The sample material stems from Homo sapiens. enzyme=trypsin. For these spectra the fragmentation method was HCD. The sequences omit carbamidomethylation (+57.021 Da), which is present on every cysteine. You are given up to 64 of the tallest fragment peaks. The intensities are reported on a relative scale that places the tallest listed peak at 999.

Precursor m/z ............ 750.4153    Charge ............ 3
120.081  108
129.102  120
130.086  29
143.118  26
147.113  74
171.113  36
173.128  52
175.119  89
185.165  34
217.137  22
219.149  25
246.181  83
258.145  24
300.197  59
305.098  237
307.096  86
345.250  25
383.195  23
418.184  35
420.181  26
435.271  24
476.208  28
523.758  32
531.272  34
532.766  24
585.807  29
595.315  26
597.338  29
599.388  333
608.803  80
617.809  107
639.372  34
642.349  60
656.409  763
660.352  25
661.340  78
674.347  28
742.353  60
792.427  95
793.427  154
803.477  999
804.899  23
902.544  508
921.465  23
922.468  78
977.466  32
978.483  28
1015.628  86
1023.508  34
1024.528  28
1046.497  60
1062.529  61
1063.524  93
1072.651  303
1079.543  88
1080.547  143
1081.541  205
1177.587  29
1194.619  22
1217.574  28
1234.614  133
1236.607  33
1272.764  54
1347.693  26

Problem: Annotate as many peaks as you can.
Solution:
- y1 +R, 175.119
- y5, 599.388
- y5(2+), 300.197
- y6 +G, 656.409
- y7 +F, 803.477
- y8 +V, 902.544
- y9 +I, 1015.628
- y10 +G, 1072.651
- y12 +SL, 1272.764
- b6, 661.340
- b9 +STQ, 977.466
- b11 +SL, 1177.587
- b12 +G, 1234.614
- b12(2+), 617.809
- b13 +I, 1347.693
- b13(2+), 674.347
- b6-CH4SO, 597.338
- b10-H2O, 1046.497
- b12-NH3, 1217.574
- b12-H2O(2+), 608.803
- int(LG-CO), 143.118
- int(LG), 171.113
- int(SLG), 258.145
- immonium F, 120.081

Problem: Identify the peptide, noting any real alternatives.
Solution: ASKNLM[Oxidation]STQSLGIVFGPTLLR
Estimated confidence: very high, 99%

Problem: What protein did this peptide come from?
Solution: Rho GTPase-activating protein 15 (ARHGAP15, Q53QZ3), residues 420 to 440.

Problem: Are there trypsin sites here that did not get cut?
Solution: It contains 1, located after K3.